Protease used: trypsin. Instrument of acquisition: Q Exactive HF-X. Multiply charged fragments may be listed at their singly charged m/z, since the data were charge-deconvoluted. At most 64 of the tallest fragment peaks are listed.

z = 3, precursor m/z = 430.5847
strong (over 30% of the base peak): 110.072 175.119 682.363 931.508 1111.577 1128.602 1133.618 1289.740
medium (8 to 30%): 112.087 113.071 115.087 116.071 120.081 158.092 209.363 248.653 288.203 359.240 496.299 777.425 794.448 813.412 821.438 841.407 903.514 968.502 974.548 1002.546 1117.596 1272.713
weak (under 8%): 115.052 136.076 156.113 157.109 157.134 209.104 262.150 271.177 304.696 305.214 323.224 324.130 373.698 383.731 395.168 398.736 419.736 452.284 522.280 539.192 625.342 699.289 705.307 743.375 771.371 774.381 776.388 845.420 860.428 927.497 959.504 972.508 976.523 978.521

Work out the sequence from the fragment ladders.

Precursor record: m/z 430.5847 | charge 3+ | neutral mass 1288.732 Da.

y series, reading in from the C-terminus, initial value water plus a proton (19.018):
y1 175.119: +156.101 = R
y2 288.203: +113.084 = L/I
y3 359.240: +71.037 = A
y4 496.299: +137.059 = H
y5 625.342: +129.043 = E
y6 682.363: +57.021 = G
Step from the last y ion to MH+: 607.38 = a gap that may be F + R, after taking off the terminal +304.21 (this step gives no order)

b ladder (N-terminus first), start = proton (1.007):
b1 452.284: +451.277 = F with the terminal +304.21
b ion 794.448: +342.164 = a gap that may be R + W (this step gives no order)
b ion 931.508: +137.060 = H
b ion 1002.546: +71.038 = A
The gap from the last b ion to the whole peptide (MH+, less water) is 269.18, which corresponds to a gap that may be L/I + R (this step gives no order)

Given the precursor mass, the b ion at 452.284 and the y ion at 682.363 break bonds that are 156.10 apart: R

So the match is [TMTpro]-FRGEHALR, and its mass works out to 1288.732 Da. These steps cannot tell L from I.

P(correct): 99%
Assignments: y1 175.119 | immonium H 110.072 | p 1289.740 | y6 682.363 | b5 931.508 | y4 496.299 | y1-17 158.092 | immonium F 120.081 | y3 359.240 | b6 1002.546 | immonium R-17 112.087 | y7-17 821.438 | a6 974.548 | b4 794.448 | a5 903.514 | b4-17 777.425 | y2 288.203 | y4(2+) 248.653 | cleaved tag 305.214 | internal HA 209.104 | b1 452.284 | y2-17 271.177 | internal GEHA 395.168 | y7(2+) 419.736 | y1-18 157.109 | y5 625.342 | b2(2+) 304.696 | internal GEH 324.130